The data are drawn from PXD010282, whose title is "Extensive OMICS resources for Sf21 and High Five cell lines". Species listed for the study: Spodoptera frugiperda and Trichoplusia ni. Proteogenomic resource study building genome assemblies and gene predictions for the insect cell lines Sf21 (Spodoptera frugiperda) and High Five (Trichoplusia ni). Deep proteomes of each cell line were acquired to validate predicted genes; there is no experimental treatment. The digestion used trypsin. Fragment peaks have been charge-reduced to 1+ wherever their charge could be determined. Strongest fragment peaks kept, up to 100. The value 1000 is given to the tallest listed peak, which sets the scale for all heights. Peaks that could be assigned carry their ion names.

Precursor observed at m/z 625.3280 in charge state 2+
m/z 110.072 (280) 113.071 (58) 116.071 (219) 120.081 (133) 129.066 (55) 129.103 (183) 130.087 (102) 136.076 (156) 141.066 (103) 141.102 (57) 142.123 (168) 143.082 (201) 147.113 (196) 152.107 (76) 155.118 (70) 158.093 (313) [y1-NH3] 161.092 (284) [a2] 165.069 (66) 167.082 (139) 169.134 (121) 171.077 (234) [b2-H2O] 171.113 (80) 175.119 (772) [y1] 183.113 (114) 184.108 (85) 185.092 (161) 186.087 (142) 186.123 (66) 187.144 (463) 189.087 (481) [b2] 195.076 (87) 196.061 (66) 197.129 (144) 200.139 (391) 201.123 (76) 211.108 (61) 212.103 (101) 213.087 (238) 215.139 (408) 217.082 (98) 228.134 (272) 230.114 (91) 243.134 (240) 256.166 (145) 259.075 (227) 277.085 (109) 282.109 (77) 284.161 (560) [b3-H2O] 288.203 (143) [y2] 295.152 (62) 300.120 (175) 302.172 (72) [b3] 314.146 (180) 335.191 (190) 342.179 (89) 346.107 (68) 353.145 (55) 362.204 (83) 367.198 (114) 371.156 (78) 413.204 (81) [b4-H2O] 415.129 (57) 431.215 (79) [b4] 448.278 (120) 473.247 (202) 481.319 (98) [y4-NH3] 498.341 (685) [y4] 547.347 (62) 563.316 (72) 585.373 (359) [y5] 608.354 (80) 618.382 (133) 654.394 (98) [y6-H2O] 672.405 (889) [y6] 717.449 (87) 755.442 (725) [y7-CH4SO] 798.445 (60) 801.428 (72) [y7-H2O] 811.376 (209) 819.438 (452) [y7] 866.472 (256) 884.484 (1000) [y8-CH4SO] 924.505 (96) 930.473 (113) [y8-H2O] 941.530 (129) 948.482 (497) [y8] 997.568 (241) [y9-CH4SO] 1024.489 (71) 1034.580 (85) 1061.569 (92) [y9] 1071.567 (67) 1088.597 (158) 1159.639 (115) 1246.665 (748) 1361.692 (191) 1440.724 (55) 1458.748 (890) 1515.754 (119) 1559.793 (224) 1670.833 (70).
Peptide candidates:
* STIEM[+15.9949]SSPLLR (high)
Theoretical neutral mass: 1248.6384 Da; Matched intensity: 41%; Bond coverage: 8 of 10; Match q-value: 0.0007; Precursor neutral mass: 1248.641 Da; Order not shown by the fragments: S1-T2, P8-L9